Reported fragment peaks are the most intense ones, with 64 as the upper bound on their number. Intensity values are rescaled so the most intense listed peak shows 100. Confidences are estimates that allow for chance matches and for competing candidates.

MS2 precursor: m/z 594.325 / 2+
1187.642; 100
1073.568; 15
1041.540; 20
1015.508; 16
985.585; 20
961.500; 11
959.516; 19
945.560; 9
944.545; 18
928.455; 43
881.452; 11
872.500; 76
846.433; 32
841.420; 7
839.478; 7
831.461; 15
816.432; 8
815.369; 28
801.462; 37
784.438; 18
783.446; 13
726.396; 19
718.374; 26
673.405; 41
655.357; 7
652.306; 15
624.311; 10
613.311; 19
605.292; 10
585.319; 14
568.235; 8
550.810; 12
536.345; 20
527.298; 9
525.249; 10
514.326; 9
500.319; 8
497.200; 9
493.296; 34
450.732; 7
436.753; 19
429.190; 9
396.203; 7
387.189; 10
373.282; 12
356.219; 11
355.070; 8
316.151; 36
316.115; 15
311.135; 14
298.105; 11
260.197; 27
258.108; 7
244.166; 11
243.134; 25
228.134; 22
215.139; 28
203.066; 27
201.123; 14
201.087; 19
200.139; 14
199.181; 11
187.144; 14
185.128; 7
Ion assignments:
y2 260.197
y3 373.282
y4 536.345
y5 673.405
y6 801.462
y7 872.500
y7^2 436.753
y8 985.585
y8^2 493.296
y9^2 550.810
b2 203.066
b3 316.151
b4 387.189
b6 652.306
b7 815.369
b8 928.455
b9 1041.540
y6-NH3 784.438
a6 624.311
parent-H2O^2 585.319
parent 1187.642
internal LA 185.128
internal QHY 429.190
internal HYLL 527.298
Suggested sequence: SDLAQHYLLK
Confidence: 99%
Mods: none
Molecular formula: C54H86N14O16
Backbone bonds with an ion: 9 of 9
Cleavage: one end was not made by the enzyme
Order not shown by the fragments: none

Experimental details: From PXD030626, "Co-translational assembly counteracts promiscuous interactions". Sample source (organism): Saccharomyces cerevisiae. Sample conditions: material: affinity pull-down eluate. The protease used was trypsin. Acquisition was done on Orbitrap Fusion Lumos. Processing: isotope clusters collapsed and converted to charge 1; other peaks left as measured.